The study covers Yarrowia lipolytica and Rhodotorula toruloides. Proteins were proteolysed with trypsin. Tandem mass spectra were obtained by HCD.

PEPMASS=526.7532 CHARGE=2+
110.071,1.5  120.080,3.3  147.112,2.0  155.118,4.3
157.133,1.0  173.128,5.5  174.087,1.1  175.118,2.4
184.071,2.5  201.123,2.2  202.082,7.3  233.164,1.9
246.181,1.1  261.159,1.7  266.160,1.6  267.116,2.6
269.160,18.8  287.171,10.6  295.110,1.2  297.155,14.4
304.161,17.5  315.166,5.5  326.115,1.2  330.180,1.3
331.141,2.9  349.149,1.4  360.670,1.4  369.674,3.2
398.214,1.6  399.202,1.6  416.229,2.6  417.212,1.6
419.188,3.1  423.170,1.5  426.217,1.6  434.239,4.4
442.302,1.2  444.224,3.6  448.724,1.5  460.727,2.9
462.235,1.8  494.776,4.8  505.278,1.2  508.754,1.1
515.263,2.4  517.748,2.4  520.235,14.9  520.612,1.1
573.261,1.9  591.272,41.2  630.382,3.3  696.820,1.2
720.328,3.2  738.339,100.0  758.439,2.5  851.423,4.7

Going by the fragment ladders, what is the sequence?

The precursor appears at m/z 526.7532 with charge 2+; its neutral mass is 1051.492 Da.

y ladder (C-terminus first), start = water + proton (19.018):
y1 175.118: +156.100 = R
y2 304.161: +129.043 = E
y3 419.188: +115.027 = D
y4 520.235: +101.047 = T
y5 591.272: +71.037 = A
y6 738.339: +147.067 = F
y7 851.423: +113.084 = L/I
Going from the last y ion to the whole peptide (MH+): 201.08 = a gap that could be N + S

b series read N-terminus first; origin at a proton (1.007):
b? 202.082: +201.075 = a gap that could be N + S
b? 315.166: +113.084 = L/I
b? 462.235: +147.069 = F

Reading, N- to C-terminus: [201.075]LFATDER (unresolved stretches are given as masses). L is written for L/I.

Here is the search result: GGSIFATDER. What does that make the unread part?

The gap of 201.075 is GGS, calculated 201.075.
Its calculated mass is 1051.493 Da, and the precursor gives 1051.492.

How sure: 99%
Annotated peaks: immonium F at 120.080, SI-CO internal at 173.128, a3 at 174.087, y1 at 175.118, b3-H2O at 184.071, SI internal at 201.123, b3 at 202.082, IF-CO internal at 233.164, IF internal at 261.159, a4 at 287.171, b4-H2O at 297.155, y2 at 304.161, b4 at 315.166, y6-H2O^2+ at 360.670, y6^2+ at 369.674, y7-H2O^2+ at 417.212, y3 at 419.188, y7^2+ at 426.217, a5 at 434.239, b5-H2O at 444.224, y8-H2O^2+ at 460.727, b5 at 462.235, b6-H2O at 515.263, prec-H2O^2+ at 517.748, y4 at 520.235, y5-H2O at 573.261, y5 at 591.272, y6-H2O at 720.328, y6 at 738.339, y7 at 851.423